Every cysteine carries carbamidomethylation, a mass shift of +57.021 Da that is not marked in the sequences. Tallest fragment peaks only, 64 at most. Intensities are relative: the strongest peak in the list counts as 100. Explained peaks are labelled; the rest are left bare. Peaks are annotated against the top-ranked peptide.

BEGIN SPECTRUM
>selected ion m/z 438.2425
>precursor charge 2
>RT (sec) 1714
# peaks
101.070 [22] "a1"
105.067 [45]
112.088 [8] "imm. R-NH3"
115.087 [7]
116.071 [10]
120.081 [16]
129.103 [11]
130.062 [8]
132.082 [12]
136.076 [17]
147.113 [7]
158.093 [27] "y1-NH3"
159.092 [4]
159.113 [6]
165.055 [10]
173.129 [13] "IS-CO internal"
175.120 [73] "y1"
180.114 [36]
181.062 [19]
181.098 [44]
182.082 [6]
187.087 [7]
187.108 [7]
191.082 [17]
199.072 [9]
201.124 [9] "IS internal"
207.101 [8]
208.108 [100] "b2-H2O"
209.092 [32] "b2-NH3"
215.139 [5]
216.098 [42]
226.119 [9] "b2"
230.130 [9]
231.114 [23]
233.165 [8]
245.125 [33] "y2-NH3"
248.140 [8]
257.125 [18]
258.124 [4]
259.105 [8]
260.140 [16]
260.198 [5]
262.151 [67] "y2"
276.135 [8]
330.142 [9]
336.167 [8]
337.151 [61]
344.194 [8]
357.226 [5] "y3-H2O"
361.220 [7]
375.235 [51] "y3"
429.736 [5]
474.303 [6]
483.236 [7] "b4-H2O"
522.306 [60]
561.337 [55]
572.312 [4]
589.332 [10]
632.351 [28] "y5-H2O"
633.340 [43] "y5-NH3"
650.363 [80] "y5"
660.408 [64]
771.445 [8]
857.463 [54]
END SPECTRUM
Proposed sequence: QPM[Oxidation]KISR, probable
PTMs: oxidation on M3 | Molecular formula: C36H66N12O11S | Calculated mass: 874.4695 Da | Mass error: +1.1 ppm | Intensity explained: 43% | Backbone bonds with an ion: 4 of 6 | Neutral mass: 874.470 Da

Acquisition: Proteins were cut into peptides with trypsin. Recorded on Q Exactive.